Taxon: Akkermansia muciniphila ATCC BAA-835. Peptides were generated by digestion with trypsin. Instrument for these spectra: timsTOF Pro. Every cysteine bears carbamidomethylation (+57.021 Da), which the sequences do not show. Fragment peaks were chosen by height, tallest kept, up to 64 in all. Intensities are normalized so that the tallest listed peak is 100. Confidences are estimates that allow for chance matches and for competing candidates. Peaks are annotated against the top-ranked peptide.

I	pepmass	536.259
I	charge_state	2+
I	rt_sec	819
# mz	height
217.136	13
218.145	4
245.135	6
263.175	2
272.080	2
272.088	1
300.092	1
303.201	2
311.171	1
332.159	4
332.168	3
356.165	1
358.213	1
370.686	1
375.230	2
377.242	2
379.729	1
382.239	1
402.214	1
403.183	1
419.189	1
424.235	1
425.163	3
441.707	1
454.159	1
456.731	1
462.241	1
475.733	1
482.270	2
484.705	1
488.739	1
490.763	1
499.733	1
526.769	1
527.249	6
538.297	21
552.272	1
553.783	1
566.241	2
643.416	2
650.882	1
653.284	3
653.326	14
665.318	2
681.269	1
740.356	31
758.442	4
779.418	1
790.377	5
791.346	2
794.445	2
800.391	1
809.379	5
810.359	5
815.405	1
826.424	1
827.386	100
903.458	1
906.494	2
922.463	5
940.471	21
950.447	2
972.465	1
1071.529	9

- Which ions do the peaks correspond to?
  375.230 (y3+ +LSR) | 538.297 (y4+ +Y) | 653.326 (y5+ +D) | 740.356 (y6+ +S) | 370.686 (y6++) | 827.386 (y7+ +S) | 940.471 (y8+ +L) | 245.135 (b2+ +ML) | 332.168 (b3+ +S) | 419.189 (b4+ +S) | 810.359 (b7+ +DYL) | 358.213 (y3-NH3+) | 809.379 (y7-H2O+) | 922.463 (y8-H2O+) | 217.136 (a2+) | 527.249 (parent-H2O++) | 403.183 (LSSD internal)

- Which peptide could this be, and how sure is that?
  MLSSDYLSR, probability 99%